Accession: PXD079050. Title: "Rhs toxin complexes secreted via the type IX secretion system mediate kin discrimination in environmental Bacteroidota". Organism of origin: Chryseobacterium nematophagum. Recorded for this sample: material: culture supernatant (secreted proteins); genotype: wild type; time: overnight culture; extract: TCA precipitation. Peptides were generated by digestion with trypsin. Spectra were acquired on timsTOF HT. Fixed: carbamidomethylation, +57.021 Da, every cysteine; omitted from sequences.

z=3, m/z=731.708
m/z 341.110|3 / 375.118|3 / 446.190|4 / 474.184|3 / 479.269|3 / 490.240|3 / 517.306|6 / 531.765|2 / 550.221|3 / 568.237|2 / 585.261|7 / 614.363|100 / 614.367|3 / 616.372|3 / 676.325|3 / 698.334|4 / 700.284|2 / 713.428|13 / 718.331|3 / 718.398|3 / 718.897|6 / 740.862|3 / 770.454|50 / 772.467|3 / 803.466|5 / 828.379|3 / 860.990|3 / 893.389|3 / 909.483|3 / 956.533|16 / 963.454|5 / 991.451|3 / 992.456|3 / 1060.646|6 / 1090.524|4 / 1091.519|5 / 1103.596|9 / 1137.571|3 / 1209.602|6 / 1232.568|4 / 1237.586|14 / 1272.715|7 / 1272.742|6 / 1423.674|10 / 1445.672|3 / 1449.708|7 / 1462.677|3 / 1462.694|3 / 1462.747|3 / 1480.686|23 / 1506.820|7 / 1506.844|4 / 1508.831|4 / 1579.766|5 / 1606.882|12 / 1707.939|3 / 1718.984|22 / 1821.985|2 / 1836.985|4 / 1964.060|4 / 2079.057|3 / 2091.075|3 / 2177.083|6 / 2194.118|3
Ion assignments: 517.306 -> y4; 614.363 -> y5; 713.428 -> y6; 770.454 -> y7; 956.533 -> y8; 1103.596 -> y9; 1707.939 -> y14; 1964.060 -> y17; 2079.057 -> y18; 585.261 -> b6; 700.284 -> b7; 828.379 -> b8; 991.451 -> b9; 1090.524 -> b10; 1237.586 -> b11; 1423.674 -> b12; 1480.686 -> b13; 1579.766 -> b14; 909.483 -> y15-H2O(2+); 341.110 -> b4-NH3; 568.237 -> b6-NH3; 1462.677 -> b13-H2O; 963.454 -> a9; 992.456 -> b9 13C; 1091.519 -> b10 13C
First choice: NN(+0.98)GAQVN(+0.98)KYVFWGVPITQR (confidence 70%); alternatively N(+0.98)N(+0.98)GAQVNKYVFWGVPITQR (confidence 10%); alternatively N(+0.98)NGAQVN(+0.98)KYVFWGVPITQR (confidence 10%)
The peaks do not settle the modification site.
Measured neutral mass: 2192.102 Da